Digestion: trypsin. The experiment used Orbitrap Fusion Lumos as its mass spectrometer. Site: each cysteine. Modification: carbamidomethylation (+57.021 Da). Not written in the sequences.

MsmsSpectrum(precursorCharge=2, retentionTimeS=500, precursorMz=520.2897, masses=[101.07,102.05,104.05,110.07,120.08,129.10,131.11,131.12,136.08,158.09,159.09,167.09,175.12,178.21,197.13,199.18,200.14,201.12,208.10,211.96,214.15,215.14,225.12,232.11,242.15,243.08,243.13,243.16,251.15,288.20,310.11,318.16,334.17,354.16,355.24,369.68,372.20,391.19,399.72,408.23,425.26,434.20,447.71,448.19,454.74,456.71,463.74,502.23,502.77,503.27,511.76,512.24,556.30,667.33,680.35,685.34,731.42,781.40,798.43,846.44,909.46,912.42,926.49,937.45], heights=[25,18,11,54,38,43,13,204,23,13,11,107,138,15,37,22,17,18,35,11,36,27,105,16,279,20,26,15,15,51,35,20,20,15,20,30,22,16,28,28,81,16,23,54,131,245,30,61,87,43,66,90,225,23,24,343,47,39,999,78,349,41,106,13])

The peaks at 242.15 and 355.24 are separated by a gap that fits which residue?
The peaks are 113.09 apart, matching leucine or isoleucine (L/I) with residue mass 113.08.

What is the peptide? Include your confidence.
- LQLEMHLR: near certain

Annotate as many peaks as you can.
- 101.07: Q immonium
- 102.05: E immonium
- 104.05: M immonium
- 110.07: H immonium
- 158.09: y1-NH3
- 175.12: y1
- 214.15: a2
- 215.14: int LE-CO
- 225.12: b2-NH3
- 242.15: b2
- 243.13: int LE
- 251.15: int HL
- 288.20: y2
- 334.17: y5-H2O^2+
- 355.24: b3
- 399.72: y6^2+
- 408.23: y3-NH3
- 425.26: y3
- 454.74: y7-H2O^2+
- 463.74: y7^2+
- 556.30: y4
- 667.33: y5-H2O
- 685.34: y5
- 781.40: y6-NH3
- 798.43: y6
- 909.46: y7-NH3
- 926.49: y7

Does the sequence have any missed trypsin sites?
Zero missed sites.

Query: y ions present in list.
y1, y2, y3, y4, y5, y6 and y7.

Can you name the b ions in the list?
b2 and b3.